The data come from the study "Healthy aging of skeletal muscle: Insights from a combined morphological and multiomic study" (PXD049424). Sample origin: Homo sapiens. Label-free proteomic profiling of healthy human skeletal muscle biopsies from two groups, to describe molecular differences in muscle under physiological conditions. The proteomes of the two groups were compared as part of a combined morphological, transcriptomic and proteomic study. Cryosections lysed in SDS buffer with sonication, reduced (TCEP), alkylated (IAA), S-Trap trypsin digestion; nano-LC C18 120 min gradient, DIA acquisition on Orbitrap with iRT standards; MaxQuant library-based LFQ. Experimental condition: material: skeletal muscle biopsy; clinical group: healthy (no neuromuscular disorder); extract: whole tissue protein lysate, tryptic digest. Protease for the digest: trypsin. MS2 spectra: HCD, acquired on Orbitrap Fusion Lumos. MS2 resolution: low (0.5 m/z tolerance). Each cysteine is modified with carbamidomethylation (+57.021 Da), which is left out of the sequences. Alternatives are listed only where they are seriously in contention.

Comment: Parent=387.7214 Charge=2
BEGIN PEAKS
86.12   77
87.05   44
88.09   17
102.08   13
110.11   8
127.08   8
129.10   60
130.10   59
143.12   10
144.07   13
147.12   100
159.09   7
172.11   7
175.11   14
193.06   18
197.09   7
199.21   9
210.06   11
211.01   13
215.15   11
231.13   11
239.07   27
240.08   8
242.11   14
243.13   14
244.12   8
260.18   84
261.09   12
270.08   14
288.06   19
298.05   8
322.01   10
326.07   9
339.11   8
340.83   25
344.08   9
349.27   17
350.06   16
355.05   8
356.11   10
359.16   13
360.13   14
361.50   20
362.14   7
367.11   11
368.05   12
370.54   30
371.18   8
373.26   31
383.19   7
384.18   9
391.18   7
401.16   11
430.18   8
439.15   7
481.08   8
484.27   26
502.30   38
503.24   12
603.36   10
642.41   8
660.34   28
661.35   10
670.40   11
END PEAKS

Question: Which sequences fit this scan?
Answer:
* NGTEILK (confidence 0.90)
* ETGQVLK (confidence 0.05)
More than one sequence is compatible with the scan.

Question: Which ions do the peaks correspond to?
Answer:
86.12: L/I immonium
129.10: y1-H2O
144.07: a2
147.12: y1
172.11: b2
260.18: y2
373.26: y3
384.18: b4-H2O
484.27: y4-H2O
502.30: y4
503.24: y4+i
603.36: y5
642.41: y6-H2O
660.34: y6
661.35: y6+i

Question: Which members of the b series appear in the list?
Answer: b2.